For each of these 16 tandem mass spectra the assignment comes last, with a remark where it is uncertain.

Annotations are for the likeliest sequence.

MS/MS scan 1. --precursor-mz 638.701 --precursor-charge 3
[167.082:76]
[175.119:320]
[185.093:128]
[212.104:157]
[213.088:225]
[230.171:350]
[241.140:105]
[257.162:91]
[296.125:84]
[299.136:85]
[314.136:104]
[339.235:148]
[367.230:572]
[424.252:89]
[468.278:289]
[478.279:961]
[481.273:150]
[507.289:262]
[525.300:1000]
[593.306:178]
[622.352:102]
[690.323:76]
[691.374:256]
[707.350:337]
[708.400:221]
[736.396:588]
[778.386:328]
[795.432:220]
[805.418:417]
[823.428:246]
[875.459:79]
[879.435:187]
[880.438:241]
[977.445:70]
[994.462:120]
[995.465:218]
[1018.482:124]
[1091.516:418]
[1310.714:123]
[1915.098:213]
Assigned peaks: -
Candidate: unassigned

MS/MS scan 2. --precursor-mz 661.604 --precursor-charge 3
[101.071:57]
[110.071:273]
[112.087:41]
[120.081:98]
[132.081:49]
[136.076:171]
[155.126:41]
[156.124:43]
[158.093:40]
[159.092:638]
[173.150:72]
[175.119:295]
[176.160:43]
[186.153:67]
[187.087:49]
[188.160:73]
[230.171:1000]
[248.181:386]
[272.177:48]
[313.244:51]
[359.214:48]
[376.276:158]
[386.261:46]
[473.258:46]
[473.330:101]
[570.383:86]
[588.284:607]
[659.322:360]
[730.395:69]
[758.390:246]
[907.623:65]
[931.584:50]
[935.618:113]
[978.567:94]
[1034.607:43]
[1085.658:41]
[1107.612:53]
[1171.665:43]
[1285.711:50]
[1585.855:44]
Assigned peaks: -
Candidate: not identified

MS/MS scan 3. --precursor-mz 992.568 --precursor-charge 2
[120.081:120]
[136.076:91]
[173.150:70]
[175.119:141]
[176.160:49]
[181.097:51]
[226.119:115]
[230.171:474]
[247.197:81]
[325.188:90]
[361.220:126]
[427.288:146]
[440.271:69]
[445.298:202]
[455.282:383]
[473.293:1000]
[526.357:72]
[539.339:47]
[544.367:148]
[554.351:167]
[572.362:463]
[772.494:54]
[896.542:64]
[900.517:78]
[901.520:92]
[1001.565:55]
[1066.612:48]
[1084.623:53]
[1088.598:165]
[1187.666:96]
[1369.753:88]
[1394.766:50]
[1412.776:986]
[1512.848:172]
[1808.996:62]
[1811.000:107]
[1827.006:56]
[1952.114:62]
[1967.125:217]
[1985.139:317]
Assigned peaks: -
Candidate: no confident match

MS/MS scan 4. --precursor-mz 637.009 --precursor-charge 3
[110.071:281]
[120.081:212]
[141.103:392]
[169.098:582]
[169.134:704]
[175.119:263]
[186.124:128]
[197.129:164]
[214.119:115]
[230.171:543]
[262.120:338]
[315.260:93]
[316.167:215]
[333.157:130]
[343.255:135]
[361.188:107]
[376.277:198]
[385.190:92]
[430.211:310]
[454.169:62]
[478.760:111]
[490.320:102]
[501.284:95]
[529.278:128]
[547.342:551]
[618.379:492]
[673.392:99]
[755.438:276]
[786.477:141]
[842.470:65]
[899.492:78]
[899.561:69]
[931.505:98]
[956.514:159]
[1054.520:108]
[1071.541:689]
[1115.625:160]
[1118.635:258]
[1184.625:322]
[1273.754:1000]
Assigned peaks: -
Candidate: no peptide assigned

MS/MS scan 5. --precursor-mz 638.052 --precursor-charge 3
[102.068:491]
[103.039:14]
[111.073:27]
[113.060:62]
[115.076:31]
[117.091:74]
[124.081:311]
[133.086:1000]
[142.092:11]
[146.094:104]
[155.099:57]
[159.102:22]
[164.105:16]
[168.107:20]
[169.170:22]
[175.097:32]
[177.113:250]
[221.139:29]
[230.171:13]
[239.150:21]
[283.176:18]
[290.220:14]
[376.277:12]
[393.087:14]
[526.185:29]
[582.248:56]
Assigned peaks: -
Candidate: no peptide assigned

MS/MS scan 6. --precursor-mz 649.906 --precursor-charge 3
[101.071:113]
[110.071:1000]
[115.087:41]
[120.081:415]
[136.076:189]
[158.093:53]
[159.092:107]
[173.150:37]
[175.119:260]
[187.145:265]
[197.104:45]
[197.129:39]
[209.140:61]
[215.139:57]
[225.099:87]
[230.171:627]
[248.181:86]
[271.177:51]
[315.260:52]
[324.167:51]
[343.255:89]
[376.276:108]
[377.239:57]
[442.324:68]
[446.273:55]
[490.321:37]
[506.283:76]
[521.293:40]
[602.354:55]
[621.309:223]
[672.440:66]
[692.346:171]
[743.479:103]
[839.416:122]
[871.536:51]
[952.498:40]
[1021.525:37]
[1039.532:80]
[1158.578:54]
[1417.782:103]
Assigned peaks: -
Candidate: none found

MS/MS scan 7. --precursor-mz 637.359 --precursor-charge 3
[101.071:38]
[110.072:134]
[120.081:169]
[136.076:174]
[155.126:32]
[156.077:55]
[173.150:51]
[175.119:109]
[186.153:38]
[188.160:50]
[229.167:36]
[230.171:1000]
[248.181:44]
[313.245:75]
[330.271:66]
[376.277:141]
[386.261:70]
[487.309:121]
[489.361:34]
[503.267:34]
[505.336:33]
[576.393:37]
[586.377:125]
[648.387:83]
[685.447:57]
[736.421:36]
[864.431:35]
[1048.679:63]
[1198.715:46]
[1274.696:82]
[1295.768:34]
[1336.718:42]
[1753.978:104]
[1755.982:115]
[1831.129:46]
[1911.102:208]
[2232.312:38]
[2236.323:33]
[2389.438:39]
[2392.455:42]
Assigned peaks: -
Candidate: no confident match

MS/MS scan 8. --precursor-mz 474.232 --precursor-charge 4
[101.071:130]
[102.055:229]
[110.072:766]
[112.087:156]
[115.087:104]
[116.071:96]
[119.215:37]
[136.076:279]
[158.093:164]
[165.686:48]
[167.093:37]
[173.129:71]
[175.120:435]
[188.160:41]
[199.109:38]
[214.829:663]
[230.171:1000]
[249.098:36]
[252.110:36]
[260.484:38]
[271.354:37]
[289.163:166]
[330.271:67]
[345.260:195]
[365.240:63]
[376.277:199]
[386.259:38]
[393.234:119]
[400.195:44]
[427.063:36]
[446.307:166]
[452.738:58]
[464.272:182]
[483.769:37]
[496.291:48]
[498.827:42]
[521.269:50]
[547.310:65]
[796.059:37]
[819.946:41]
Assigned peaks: {"175.120": "y1 +R", "289.163": "y2 +N", "393.234": "b1 +(tmt)-Y", "464.272": "b2 +A", "158.093": "y1-NH3", "400.195": "y3-H2O", "547.310": "b3-CH4SO", "365.240": "a1", "102.055": "Imm-E", "110.072": "Imm-H", "112.087": "Imm-R-NH3", "136.076": "Imm-Y", "230.171": "tag ion"}
Candidate: (tmt)-YAM(ox)ENHSLREENR (35%)

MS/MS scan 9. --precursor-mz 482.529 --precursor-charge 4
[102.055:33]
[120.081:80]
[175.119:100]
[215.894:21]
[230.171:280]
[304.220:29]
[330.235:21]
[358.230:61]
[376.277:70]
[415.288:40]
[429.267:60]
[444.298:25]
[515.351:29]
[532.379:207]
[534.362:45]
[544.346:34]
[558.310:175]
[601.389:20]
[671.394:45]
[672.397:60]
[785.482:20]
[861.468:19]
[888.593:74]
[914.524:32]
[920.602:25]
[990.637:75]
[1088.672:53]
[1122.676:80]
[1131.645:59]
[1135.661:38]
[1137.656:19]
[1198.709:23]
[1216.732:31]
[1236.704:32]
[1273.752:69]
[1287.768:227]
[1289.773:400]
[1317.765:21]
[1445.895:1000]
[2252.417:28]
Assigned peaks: -
Candidate: no peptide assigned

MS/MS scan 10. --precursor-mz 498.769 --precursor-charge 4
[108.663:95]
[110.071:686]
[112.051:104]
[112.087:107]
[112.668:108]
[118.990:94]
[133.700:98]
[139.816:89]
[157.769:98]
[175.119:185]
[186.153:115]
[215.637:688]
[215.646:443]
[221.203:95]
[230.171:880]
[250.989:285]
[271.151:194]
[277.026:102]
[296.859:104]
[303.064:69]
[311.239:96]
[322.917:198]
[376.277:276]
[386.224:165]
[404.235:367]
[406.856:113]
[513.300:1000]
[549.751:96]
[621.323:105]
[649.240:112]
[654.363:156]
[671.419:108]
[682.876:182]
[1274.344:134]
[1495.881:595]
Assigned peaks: {"376.277": "y1 +K(tmt)", "654.363": "y7++", "682.876": "y8++ +G", "404.235": "b2 +(tmt)-SS", "271.151": "b3++ +H", "386.224": "b2-H2O", "513.300": "a3", "110.071": "Imm-H", "230.171": "tag ion"}
Candidate: (tmt)-SSHSGNGC(cam)K(tmt)NEK(tmt) (85%)
Backbone bonds with an ion: 5 of 11

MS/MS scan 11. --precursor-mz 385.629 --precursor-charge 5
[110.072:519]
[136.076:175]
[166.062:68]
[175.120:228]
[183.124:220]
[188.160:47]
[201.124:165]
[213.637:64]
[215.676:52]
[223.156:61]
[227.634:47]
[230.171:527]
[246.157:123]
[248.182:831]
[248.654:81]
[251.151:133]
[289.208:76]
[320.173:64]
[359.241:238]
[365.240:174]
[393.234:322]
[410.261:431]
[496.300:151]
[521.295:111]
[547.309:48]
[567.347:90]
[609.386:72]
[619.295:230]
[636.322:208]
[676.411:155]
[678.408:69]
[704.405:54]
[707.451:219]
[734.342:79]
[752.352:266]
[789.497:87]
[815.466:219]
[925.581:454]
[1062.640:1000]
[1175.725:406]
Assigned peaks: -
Candidate: none found

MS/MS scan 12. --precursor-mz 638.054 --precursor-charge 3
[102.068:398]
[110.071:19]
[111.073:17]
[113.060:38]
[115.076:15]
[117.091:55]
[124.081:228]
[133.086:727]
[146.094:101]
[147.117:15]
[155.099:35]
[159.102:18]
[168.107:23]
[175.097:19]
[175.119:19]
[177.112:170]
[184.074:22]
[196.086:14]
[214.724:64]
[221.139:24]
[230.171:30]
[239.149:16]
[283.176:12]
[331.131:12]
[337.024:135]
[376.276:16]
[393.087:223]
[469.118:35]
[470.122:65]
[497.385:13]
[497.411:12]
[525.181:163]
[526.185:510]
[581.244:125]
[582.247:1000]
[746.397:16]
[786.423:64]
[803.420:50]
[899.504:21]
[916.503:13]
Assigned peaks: -
Candidate: unidentified

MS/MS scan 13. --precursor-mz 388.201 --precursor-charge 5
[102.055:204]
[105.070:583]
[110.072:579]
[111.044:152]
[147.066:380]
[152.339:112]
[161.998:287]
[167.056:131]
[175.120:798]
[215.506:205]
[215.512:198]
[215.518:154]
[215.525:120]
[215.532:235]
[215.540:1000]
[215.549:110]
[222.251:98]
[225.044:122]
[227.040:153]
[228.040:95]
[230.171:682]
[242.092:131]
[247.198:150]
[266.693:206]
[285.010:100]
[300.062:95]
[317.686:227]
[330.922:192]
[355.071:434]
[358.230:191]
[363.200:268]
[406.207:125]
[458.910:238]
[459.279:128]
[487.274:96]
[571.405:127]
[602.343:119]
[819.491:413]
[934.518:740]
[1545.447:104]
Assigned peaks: -
Candidate: unassigned

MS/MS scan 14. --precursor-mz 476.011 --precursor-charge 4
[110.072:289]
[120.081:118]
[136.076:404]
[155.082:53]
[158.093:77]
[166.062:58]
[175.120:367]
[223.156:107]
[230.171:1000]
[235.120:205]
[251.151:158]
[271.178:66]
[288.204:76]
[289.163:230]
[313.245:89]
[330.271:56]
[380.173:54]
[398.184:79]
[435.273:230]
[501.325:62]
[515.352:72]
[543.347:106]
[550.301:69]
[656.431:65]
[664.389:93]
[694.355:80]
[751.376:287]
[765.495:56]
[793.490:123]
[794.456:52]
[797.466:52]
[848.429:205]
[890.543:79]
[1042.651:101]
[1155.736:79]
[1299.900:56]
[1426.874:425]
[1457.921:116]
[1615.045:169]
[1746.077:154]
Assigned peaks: -
Candidate: no confident match

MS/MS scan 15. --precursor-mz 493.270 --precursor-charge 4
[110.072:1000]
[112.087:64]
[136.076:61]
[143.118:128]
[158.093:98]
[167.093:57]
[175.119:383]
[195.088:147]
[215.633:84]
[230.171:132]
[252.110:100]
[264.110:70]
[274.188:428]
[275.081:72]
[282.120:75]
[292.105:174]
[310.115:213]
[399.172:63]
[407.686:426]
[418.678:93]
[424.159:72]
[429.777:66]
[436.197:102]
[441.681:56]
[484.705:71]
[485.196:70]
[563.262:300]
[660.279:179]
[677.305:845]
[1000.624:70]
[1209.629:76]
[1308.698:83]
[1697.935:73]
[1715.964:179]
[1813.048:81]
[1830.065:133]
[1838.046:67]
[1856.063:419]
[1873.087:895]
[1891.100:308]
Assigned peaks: {"175.119": "y1 +R", "677.305": "b5", "158.093": "y1-NH3", "660.279": "b5-NH3", "110.072": "Imm-H", "112.087": "Imm-R-NH3", "230.171": "tag ion"}
Candidate: (ac)-M(ox)PRSFLVK(tmt)THSSHR (40%)

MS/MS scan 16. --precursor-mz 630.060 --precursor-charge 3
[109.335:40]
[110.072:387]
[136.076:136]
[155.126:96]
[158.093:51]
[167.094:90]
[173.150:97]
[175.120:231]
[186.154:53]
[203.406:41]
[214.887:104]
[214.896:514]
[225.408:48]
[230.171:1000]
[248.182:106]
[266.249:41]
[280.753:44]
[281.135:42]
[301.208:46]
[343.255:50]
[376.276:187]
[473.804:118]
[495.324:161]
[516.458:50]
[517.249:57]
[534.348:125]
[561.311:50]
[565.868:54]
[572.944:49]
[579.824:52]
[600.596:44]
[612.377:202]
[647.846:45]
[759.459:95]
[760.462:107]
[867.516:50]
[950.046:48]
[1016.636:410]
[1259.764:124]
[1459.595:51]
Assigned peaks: {"376.276": "y1 +K(tmt)", "534.348": "y3 +TG", "759.459": "y5 +PQ", "343.255": "b1 +(tmt)-I", "1016.636": "b5", "230.171": "tag ion"}
Candidate: (tmt)-IMK(tmt)NAIPQTGK(tmt) (75%)

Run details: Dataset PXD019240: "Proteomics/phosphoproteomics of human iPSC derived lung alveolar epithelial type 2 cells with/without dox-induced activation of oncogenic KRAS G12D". Organism(s): Homo sapiens. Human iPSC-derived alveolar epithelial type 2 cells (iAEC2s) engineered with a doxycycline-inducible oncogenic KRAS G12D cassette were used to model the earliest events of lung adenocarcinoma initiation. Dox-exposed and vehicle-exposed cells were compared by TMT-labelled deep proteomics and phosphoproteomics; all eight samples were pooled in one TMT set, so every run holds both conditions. The proteins were cleaved with trypsin. Data were collected on Q Exactive HF-X. Fragments with a clear isotope pattern were recalculated as singly charged ions.